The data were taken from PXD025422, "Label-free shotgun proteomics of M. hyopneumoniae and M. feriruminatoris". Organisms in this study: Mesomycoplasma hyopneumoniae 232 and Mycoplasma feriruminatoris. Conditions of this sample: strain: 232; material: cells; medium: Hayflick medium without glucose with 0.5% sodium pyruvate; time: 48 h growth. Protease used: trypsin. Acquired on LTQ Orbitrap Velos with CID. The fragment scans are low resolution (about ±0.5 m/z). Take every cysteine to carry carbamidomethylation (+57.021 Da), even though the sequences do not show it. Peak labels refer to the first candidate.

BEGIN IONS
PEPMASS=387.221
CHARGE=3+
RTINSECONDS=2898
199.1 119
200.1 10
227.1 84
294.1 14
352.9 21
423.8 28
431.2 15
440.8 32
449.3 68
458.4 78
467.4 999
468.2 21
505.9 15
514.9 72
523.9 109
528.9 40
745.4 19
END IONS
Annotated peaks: 294.1 y2; 431.2 y3; 745.4 y6; 423.8 y7 2+; 467.4 y8 2+; 523.9 y9 2+; 227.1 b2; 458.4 y8-H2O 2+; 514.9 y9-H2O 2+; 199.1 a2
Possible peptides:
#1 LLSTTNVHFK: 99%
Chemical formula: C53H86N14O15
Explained intensity: 88%
Bonds covered: 6 of 9
Protein: P110 membrane protein (p110, Q600G1)
Position in protein: 1181-1190
Organism: Mesomycoplasma hyopneumoniae
Precursor neutral mass: 1158.641 Da
Order not shown by the fragments: T5-V7, F9-K10